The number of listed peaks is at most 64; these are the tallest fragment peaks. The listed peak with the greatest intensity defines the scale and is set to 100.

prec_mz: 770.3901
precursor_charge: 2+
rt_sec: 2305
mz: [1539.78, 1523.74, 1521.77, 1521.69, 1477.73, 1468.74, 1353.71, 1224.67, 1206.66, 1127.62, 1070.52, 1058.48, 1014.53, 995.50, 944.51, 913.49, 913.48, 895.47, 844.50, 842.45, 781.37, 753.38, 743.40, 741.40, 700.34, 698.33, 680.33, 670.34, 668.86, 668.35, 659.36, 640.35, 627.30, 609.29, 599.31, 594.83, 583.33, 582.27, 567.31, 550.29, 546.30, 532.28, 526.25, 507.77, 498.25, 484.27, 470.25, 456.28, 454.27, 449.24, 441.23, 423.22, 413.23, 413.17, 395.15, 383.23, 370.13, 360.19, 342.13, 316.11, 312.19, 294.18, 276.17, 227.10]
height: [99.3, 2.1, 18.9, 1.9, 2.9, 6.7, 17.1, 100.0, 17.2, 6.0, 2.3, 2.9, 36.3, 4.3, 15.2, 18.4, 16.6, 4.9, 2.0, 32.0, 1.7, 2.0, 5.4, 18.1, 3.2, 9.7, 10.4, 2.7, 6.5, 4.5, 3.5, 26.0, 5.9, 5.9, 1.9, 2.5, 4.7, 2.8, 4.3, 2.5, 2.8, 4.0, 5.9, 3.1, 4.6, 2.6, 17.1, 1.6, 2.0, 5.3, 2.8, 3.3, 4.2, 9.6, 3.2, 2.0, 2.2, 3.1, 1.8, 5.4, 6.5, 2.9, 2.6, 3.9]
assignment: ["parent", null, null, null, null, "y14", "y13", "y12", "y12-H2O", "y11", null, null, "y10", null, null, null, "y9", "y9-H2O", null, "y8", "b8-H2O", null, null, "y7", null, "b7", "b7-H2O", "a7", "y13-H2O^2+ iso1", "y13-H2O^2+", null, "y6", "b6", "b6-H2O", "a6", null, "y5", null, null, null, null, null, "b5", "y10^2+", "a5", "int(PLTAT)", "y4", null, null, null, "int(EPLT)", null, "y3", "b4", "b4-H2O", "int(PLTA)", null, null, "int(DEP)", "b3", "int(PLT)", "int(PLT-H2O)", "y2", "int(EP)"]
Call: ADEPLTATTGIGHTR
Match probability: 0.99
Other possibilities: none found
Molecular formula: C64H106N20O24 | Calculated monoisotopic mass: 1538.7689 Da | Cleavages seen: 13 of 14 | Specificity: one end was not made by the enzyme | Order not shown by the fragments: T14-R15

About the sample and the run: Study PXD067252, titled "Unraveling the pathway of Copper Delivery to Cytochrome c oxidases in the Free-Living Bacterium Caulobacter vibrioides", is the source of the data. This one is from Caulobacter vibrioides NA1000. Experimental condition: strain: NA1000; material: whole cells. Protease: trypsin. Acquired on timsTOF Pro.